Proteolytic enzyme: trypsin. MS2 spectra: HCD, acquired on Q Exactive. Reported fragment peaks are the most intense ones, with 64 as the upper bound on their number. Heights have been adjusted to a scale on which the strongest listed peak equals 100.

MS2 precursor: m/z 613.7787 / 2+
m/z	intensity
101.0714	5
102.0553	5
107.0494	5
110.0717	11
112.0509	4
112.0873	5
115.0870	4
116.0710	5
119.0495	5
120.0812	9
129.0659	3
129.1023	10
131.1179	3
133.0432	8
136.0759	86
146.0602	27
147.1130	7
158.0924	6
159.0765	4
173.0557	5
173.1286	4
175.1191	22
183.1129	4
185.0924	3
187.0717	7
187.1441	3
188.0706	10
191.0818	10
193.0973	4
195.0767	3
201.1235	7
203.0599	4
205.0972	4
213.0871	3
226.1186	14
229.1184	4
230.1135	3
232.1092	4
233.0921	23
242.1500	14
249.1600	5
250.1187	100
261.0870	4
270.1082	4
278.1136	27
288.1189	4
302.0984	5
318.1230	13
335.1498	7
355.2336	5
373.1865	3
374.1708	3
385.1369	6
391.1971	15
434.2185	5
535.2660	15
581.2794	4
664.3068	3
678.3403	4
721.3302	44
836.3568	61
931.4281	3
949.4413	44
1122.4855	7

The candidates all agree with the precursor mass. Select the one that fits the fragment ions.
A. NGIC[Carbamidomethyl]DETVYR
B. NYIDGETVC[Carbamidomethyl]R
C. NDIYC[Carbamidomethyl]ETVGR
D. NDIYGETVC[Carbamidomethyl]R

Answer: B

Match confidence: 0.99
Annotated peaks:
imm E 102.0553
imm R-NH3 112.0873
imm C(cam) 133.0432
imm Y 136.0759
y(1)-NH3 158.0924
int(GE-CO) 159.0765
int(DG) 173.0557
int(TV-CO) 173.1286
y(1) 175.1191
int(TV-H2O) 183.1129
int(GE) 187.0717
int(TV) 201.1235
int(ID) 229.1184
a(2) 250.1187
b(2)-NH3 261.0870
int(GET-H2O) 270.1082
b(2) 278.1136
int(GET) 288.1189
int(DGE) 302.0984
y(2)-NH3 318.1230
y(2) 335.1498
b(3)-H2O 373.1865
b(3)-NH3 374.1708
b(3) 391.1971
y(3) 434.2185
y(4) 535.2660
y(5) 664.3068
y(6) 721.3302
y(7) 836.3568
y(8)-H2O 931.4281
y(8) 949.4413